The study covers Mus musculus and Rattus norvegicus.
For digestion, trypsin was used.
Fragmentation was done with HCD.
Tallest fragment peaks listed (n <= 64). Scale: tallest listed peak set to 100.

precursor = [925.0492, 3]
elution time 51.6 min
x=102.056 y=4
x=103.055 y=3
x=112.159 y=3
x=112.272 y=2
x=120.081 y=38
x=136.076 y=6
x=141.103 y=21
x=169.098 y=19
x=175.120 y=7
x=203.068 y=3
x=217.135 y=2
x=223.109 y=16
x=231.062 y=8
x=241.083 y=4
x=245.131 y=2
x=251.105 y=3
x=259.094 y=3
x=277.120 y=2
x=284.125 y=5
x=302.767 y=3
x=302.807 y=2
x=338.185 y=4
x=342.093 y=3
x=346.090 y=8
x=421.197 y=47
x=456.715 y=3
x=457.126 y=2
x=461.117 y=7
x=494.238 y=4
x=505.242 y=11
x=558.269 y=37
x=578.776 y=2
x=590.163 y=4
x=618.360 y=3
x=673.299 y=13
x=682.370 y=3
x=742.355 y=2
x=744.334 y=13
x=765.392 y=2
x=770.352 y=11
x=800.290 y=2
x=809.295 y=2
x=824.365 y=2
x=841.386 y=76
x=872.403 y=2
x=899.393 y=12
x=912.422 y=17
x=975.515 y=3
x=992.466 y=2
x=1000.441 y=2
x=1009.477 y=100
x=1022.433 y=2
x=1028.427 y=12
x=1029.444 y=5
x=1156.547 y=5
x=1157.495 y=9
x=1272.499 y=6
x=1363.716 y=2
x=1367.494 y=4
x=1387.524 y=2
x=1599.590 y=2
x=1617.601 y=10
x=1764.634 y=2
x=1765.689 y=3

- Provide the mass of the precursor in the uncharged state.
  Mass (neutral) 2772.126 Da, computed as (m/z − 1.00728) × 3.

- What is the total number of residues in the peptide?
  Its length is 23 residues.

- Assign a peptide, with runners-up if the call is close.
  SYSRFEEEEDDDDFPAPADGYYR [firm, 99%]

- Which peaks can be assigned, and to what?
  Imm-E	102.056
Imm-F	120.081
Imm-Y	136.076
PA-CO internal	141.103
PA internal	169.098
y1	175.120
DD-CO internal	203.068
FP-CO internal	217.135
a2	223.109
DD internal	231.062
EE-H2O internal	241.083
FP internal	245.131
b2	251.105
EE internal	259.094
FE internal	277.120
PAD internal	284.125
y2	338.185
DDD internal	346.090
y7(2+)	421.197
y8(2+)	456.715
DDDD internal	461.117
b4	494.238
y9(2+)	505.242
y4	558.269
y10(2+)	578.776
y5	673.299
a6	742.355
y6	744.334
b6	770.352
b13-H2O(2+)	800.290
b13(2+)	809.295
y7-NH3	824.365
y7	841.386
b7	899.393
y8	912.422
y9-NH3	992.466
a8	1000.441
y9	1009.477
b8	1028.427
y10	1156.547
b9	1157.495
b10	1272.499
b11	1387.524
b13-H2O	1599.590
b13	1617.601
b14	1764.634

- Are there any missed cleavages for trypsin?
  No cut occurred after R4, so the count is 1.

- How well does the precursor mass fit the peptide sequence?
  Expected m/z 925.0439; deviation +5.7 ppm.